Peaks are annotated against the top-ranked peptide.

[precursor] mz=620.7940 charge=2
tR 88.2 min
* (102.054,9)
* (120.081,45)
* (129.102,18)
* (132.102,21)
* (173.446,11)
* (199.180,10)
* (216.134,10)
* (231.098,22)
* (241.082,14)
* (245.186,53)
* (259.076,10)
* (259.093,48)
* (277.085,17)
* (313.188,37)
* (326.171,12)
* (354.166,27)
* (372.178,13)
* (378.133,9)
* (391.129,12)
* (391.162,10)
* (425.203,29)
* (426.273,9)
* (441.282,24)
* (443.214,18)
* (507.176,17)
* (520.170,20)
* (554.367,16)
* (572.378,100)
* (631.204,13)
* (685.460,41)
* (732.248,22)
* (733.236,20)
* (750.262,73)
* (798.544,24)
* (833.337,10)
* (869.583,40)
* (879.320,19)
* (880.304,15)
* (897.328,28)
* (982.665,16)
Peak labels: 102.054 imm. E | 120.081 imm. F | 132.102 y1 | 231.098 b2 | 245.186 y2 | 378.133 b3 | 391.129 int M[Oxidation]EN | 391.162 int NEF | 507.176 b4 | 520.170 int EM[Oxidation]EN | 732.248 b6-H2O | 733.236 b6-NH3 | 750.262 b6 | 833.337 b7-CH4SO | 879.320 b7-H2O | 880.304 b7-NH3 | 897.328 b7
Proposed sequence: TEM[Oxidation]ENEFVLI
Posterior probability: 99%
PTMs: oxidation on M3; Monoisotopic mass: 1239.5693 Da; Precursor mass error: +3.3 ppm; Bond coverage: 7 of 9; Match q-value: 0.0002; Protein: Keratin, type II cytoskeletal 8 (KRT8, P05787); Protein positions: 187-196; Protein's organism: Homo sapiens; Measured neutral mass: 1239.573 Da
Looks chimeric with: EEIAIIPSKKL [z=2] - 259.093 b2 | 372.178 b3 | 443.214 b4 | 572.378 y5 | 685.460 y6 | 798.544 y7 | 869.583 y8 | 982.665 y9

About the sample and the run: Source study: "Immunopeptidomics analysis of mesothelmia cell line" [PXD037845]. The biological material was derived from Homo sapiens. The peptides were analyzed without enzymatic digestion. Measurements were performed with Orbitrap Fusion as the instrument.